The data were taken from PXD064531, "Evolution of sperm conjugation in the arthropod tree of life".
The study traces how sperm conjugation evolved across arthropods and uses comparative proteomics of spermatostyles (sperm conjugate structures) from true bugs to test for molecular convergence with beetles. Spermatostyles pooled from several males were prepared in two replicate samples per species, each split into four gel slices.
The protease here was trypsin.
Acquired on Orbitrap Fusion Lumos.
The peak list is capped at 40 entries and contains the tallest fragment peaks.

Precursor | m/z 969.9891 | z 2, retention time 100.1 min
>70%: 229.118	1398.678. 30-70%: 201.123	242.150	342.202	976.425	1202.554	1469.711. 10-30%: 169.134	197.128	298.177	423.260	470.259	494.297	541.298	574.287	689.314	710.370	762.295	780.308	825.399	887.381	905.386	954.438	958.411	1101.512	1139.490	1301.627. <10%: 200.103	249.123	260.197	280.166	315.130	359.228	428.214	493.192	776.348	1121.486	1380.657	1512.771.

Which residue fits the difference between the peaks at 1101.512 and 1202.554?
They sit 101.042 apart, and that matches threonine (T) (residue mass 101.048).

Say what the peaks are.
y2 +IK (260.20) | y3 +Y (423.26) | y4 +A (494.30) | y6 +SE (710.37) | y7 +D (825.40) | y8 +E (954.44) | y9 +F (1101.51) | y10 +T (1202.55) | y11 +V (1301.63) | y12 +P (1398.68) | y13 +A (1469.71) | b2 +DL (229.12) | b3 +L (342.20) | b4 +Q (470.26) | b5 +A (541.30) | y12-H2O (1380.66) | a2 (201.12) | internal PV-CO (169.13) | internal PV (197.13) | internal QA (200.10) | internal LQ (242.15) | internal TF (249.12) | internal PVT-H2O (280.17) | internal PVT (298.18) | internal TFED (493.19) | internal PVTFE (574.29) | internal PVTFED (689.31)

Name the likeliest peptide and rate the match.
#1 DLLQAPVTFEDSEAYIK | very strong

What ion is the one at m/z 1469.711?
The ion observed at m/z 1469.711 is y13. It represents the last 13 residues (APVTFEDSEAYIK), charge 1+.

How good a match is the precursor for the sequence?
The theoretical m/z is 969.9884, which gives an error of +0.7 ppm.